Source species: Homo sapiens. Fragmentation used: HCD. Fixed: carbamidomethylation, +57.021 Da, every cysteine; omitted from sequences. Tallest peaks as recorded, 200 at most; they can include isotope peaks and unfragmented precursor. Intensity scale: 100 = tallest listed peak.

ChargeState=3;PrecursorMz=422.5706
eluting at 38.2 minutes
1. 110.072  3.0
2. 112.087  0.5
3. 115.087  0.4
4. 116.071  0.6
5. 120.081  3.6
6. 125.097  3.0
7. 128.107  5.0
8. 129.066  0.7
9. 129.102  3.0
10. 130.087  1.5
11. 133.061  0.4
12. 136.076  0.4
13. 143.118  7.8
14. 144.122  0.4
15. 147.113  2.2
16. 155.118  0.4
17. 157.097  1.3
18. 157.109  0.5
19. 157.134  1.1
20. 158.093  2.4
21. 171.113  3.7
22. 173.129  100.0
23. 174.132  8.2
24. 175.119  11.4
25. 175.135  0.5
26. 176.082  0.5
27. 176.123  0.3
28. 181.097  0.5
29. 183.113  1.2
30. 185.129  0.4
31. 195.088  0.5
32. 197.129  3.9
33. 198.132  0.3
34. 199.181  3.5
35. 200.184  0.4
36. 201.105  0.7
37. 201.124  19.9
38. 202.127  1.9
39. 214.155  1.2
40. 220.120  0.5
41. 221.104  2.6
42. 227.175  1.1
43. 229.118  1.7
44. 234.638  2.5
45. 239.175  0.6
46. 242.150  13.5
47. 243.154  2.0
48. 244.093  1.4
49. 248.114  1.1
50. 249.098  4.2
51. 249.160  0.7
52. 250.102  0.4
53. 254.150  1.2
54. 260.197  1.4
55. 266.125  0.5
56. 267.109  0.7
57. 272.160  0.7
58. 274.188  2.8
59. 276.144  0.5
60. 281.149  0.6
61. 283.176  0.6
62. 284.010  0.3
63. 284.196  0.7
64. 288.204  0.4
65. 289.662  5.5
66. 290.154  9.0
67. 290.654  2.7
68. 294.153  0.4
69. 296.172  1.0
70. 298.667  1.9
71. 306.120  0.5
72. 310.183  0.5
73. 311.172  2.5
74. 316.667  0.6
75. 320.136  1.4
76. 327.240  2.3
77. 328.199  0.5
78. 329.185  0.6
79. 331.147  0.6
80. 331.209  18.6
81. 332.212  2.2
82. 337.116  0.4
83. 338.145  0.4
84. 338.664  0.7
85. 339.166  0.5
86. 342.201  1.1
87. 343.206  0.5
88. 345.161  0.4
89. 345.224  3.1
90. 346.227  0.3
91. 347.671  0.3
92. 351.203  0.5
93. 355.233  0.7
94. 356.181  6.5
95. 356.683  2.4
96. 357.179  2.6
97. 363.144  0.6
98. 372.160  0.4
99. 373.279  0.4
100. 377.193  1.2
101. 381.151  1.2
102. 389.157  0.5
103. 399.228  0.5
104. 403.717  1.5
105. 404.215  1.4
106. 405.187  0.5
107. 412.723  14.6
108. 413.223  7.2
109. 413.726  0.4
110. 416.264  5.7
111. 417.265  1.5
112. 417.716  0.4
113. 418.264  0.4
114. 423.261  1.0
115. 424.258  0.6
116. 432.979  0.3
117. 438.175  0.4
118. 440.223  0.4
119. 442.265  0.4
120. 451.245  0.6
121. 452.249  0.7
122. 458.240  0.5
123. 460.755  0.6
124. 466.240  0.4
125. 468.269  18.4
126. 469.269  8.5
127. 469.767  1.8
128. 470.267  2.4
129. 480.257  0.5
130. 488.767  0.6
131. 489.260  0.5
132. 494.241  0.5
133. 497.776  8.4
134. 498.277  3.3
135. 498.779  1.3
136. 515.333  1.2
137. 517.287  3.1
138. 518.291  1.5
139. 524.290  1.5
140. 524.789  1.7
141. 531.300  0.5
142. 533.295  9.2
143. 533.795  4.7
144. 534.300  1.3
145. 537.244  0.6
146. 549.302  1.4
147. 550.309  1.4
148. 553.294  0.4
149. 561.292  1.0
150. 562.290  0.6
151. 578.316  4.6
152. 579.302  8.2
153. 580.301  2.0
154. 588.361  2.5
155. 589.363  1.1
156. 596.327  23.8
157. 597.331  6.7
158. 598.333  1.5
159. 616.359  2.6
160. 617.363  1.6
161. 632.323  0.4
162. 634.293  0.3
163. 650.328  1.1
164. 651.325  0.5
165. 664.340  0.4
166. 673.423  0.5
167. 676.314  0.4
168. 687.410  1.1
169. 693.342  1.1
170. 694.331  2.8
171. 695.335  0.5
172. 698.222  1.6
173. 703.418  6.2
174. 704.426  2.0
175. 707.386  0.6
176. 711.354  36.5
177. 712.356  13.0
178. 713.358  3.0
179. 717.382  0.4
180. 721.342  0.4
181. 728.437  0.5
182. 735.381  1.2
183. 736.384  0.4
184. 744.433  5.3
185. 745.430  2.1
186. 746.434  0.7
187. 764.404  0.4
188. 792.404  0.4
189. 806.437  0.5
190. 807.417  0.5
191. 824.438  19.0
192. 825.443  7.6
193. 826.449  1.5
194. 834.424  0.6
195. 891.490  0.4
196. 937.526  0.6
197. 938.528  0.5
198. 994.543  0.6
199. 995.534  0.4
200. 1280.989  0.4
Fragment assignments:
mz,ion
110.072,immonium H
112.087,immonium R-NH3
129.066,AG internal
129.102,GV-CO internal
143.118,GL-CO internal
144.122,GL-CO internal+i
157.097,GV internal
157.109,y1-H2O
157.134,LA-CO internal
158.093,y1-NH3
171.113,GL internal
173.129,a2
174.132,a2+i
175.119,y1
175.135,a2+2i
176.123,y1+i
183.113,b2-H2O
185.129,LA internal
195.088,HG internal
199.181,LL-CO internal
200.184,LL-CO internal+i
201.124,b2
202.127,b2+i
227.175,LL internal
229.118,LD internal
234.638,y4²⁺
242.150,LAG internal
243.154,LAG internal+i
244.093,DQ internal
254.150,b3-H2O
266.125,QH internal
272.160,b3
274.188,y2
284.196,GLL internal
290.154,y5-NH3²⁺
290.654,y5-NH3²⁺+i
298.667,y5²⁺
311.172,b4-H2O
329.185,b4
331.209,y3
332.212,y3+i
342.201,LLD internal
343.206,LLD internal+i
347.671,y6-NH3²⁺
355.233,LAGL internal
356.181,y6²⁺
356.683,y6²⁺+i
357.179,LDQ internal
381.151,DQH internal
399.228,GLLD internal
403.717,y7-H2O²⁺
404.215,y7-H2O²⁺+i
412.723,y7²⁺
413.223,y7²⁺+i
413.726,y7²⁺+2i
424.258,b5-H2O
438.175,DQHG internal
442.265,b5
451.245,y4-NH3
460.755,y8-NH3²⁺
468.269,y4
469.269,y4+i
488.767,y9-H2O²⁺
489.260,y9-NH3²⁺
497.776,y9²⁺
498.277,y9²⁺+i
498.779,y9²⁺+2i
524.290,y10-H2O²⁺
524.789,y10-H2O²⁺+i
533.295,y10²⁺
533.795,y10²⁺+i
534.300,y10²⁺+2i
579.302,y5-NH3
580.301,y5-NH3+i
596.327,y5
597.331,y5+i
598.333,y5+2i
693.342,y6-H2O
694.331,y6-NH3
695.335,y6-NH3+i
711.354,y6
712.356,y6+i
713.358,y6+2i
807.417,y7-NH3
824.438,y7
825.443,y7+i
826.449,y7+2i
937.526,y8
938.528,y8+i
994.543,y9
Suggested sequence: SLAGLLDQHGVR
P(correct): 99%
Modified residues: none | Formula: C54H92N18O17 | Precursor mass error: +0.9 ppm | Protein: Prostamide/prostaglandin F synthase (PRXL2B, Q8TBF2) | Protein's organism: Homo sapiens | Neutral mass: 1264.690 Da